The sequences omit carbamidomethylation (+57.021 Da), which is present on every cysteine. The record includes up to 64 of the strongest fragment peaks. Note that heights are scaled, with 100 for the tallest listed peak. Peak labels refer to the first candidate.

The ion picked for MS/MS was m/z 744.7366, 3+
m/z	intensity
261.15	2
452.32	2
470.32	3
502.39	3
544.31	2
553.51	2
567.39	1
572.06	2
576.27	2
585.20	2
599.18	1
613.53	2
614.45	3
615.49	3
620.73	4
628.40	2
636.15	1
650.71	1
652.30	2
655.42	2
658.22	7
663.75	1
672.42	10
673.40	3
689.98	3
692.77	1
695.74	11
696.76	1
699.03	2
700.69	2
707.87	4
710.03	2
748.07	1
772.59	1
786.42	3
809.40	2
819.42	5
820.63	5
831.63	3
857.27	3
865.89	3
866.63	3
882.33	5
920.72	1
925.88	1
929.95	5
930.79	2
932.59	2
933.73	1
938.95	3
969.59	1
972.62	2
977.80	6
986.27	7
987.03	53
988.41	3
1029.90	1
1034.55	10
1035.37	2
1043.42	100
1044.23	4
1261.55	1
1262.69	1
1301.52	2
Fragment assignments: b4 (470.32), y4 (502.39), b12-H2O²⁺ (576.27), b6 (658.22), y6 (672.42), y6 iso1 (673.40), y13²⁺ (695.74), b7 (786.42), y7 (819.42), y16²⁺ (831.63), b17²⁺ (865.89), b20-NH3²⁺ or b20-H2O²⁺ (1034.55), b20²⁺ (1043.42)
Best candidate: ENLITSQGPGTAMLFGLKLLE (confidence 99%)
Formula: C100H166N24O31S | Mass error: +0.4 ppm | Intensity explained: 49% | Backbone bonds with an ion: 9 of 20 | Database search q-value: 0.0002 | Protein: Glutathione-independent glyoxalase DJ-1 (hsp3106, Q10356) | Organism: Schizosaccharomyces pombe

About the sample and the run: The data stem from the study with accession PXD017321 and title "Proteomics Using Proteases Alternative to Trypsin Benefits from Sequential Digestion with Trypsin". The sample under study is from Schizosaccharomyces pombe OY26. Recorded for this sample: strain: oy26; material: whole cell lysate; extract: in-gel digest with GluC. The digesting enzyme was Glu-C. These are CID spectra acquired on LTQ Orbitrap Elite. The fragment scans are low resolution (about ±0.5 m/z).